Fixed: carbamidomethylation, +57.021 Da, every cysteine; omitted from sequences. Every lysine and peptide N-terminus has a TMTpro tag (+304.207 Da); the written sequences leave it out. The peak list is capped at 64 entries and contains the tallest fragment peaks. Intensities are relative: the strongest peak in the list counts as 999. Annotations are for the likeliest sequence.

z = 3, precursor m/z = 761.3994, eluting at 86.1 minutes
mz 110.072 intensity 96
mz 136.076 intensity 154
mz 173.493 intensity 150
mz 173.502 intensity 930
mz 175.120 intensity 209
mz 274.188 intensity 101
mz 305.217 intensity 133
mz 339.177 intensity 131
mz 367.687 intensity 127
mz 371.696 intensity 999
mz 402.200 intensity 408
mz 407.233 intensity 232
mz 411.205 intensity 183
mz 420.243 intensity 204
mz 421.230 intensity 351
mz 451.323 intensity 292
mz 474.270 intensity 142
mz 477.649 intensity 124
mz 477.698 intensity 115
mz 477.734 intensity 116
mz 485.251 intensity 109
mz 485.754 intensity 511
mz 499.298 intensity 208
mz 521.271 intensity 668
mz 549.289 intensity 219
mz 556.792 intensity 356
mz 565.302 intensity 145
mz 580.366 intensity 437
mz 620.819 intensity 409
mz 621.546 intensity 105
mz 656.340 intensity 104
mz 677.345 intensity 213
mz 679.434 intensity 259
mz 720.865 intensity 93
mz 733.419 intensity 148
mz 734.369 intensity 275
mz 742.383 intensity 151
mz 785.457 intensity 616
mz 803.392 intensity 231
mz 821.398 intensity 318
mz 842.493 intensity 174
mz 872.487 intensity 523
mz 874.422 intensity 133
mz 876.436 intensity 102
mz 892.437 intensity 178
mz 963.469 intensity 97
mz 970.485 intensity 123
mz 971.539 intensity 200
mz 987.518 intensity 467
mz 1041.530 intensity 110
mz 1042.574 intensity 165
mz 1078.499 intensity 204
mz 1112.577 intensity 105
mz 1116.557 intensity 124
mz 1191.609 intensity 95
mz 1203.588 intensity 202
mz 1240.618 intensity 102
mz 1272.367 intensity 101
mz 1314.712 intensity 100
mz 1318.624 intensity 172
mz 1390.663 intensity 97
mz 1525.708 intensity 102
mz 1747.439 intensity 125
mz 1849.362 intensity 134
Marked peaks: {"y1 +K": 451.32, "y2 +E": 580.37, "y3 +V": 679.43, "y4 +Y": 842.49, "y5 +E": 971.54, "y6 +A": 1042.57, "b2 +GH": 499.30, "b4 +QD": 742.38, "b4^2": 371.70, "b5^2 +V": 421.23, "b6 +E": 970.49, "b6^2": 485.75, "b7 +A": 1041.53, "b7^2": 521.27, "b8 +A": 1112.58, "b8^2": 556.79, "b9 +Q": 1240.62, "b9^2": 620.82, "b10^2 +A": 656.34, "b11^2 +E": 720.87, "immonium H": 110.07, "immonium Y": 136.08, "tag ion": 305.22}
Match: GHQDVEAAQAEYVEK
Match probability: 0.99
Alternatives: -
PTMs: only the fixed ones
Molecular formula: C87[13C]14H158N22[15N]4O33
Intensity explained: 42%
Backbone bonds with an ion: 12 of 14
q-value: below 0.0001
Protein match: Propionyl-CoA carboxylase beta chain, mitochondrial (Pccb, Q99MN9)
Location: 477-491
Stretches of unproven order: G1-H2, Q3-D4
Further peaks fit a co-eluting peptide: DEQGSAADSEDSPTIEAVR (3+, m/z 761.03): y1 175.12, y2 274.19, y4 474.27, b2 549.29, b3 677.35, b4 734.37, y7 785.46, b5 821.40, y8 872.49, b6 892.44, y9 987.52, b8 1078.50, y10 1116.56, y11 1203.59, y12 1318.62

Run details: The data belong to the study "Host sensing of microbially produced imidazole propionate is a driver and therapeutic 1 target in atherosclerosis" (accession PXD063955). Sample origin: Mus musculus. Digestion was done with trypsin. The fragmentation method was HCD, and the measurements were made on Orbitrap Fusion.